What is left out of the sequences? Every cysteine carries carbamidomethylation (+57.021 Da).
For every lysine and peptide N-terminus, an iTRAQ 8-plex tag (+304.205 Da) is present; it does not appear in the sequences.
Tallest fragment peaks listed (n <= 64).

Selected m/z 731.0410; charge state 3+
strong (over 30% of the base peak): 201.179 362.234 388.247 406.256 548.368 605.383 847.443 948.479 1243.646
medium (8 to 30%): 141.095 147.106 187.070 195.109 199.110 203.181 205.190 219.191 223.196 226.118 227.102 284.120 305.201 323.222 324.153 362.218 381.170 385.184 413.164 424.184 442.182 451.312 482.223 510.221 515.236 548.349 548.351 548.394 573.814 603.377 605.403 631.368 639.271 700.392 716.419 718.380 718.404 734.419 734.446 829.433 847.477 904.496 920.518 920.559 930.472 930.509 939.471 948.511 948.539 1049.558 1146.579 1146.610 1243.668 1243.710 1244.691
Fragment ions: y1 at 451.312; y2 at 548.368; y3 at 605.383; y4 at 734.446; y7 at 1049.558; y8 at 1146.579; y9 at 1243.646; b1 at 406.256; b3 at 631.368; b4 at 718.404; b5 at 847.443; b6 at 948.479; y4-H2O at 716.419; b4-H2O at 700.392; b5-H2O at 829.433; b6-H2O at 930.472; a3 at 603.377; internal EG at 187.070; internal PQ at 226.118; internal PE at 227.102; internal PEG at 284.120; internal PPE at 324.153; internal PEGE at 413.164
Ranked matches:
1. TPQSETPPEGEEGPK, probability 0.99
Formula: C80[13C]14H151N23[15N]2O34; Explained intensity: 47%; Bond coverage: 11 of 14; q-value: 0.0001; Protein: Lipocalin/cytosolic fatty-acid binding domain-containing protein (Ahy_B01g055214, A0A445AVM3); Residues: 180-194; Observed mass: 2190.101 Da; Order not shown by the fragments: P2-Q3, E9-E11

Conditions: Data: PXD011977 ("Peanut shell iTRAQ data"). The sample is from Arachis hypogaea. Conditions of this sample: run type: fraction series; material: shell; extract: high-pH reversed-phase peptide fraction; itraq channels: mixed treatment conditions. Digestion was done with trypsin. The mass spectrometer used for acquisition was TripleTOF 5600.